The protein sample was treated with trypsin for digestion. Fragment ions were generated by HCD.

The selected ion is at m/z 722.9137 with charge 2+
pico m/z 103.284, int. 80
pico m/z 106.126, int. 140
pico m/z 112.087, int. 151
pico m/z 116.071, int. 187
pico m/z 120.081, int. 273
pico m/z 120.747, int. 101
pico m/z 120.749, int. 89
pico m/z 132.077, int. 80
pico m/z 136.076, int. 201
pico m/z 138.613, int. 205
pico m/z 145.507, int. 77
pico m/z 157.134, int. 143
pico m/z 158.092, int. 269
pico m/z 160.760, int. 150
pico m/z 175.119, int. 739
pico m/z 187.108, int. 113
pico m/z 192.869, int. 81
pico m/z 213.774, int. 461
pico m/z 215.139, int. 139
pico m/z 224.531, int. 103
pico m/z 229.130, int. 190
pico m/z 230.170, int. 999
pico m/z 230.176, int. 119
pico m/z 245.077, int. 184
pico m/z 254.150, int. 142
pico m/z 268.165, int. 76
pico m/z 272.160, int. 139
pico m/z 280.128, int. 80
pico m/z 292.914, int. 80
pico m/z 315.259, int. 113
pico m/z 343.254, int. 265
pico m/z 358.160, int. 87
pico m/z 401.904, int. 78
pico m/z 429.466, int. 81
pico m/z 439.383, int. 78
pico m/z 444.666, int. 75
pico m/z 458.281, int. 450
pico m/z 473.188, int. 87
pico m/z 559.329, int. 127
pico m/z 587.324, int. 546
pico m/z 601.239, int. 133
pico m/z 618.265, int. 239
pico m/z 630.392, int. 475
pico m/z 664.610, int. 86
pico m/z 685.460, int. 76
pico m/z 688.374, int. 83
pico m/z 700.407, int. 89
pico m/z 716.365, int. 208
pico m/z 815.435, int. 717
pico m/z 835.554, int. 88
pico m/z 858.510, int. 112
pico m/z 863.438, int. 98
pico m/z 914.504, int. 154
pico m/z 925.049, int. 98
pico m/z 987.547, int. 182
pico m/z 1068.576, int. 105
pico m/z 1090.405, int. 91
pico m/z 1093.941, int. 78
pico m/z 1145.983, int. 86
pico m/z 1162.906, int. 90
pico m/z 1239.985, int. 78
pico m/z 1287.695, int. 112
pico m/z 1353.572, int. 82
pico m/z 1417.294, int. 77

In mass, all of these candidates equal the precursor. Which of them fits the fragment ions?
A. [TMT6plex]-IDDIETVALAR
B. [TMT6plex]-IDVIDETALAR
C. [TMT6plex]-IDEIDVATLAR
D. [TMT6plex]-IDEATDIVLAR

Candidate C: [TMT6plex]-IDEIDVATLAR. Match counts for b and y ions: 6 for A, 5 for B, 10 for C and 6 for D.

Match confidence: 0.99
Fragment ions: {"175.119": "y1", "630.392": "y6", "858.510": "y8", "987.547": "y9", "343.254": "b1", "458.281": "b2", "587.324": "b3", "700.407": "b4", "815.435": "b5", "914.504": "b6", "158.092": "y1-NH3", "229.130": "y2-NH3", "1068.576": "b8-H2O", "315.259": "a1", "559.329": "a3", "254.150": "int VAT-H2O", "272.160": "int VAT", "358.160": "int DEI", "473.188": "int DEID", "112.087": "immonium R-NH3", "230.170": "cleaved tag"}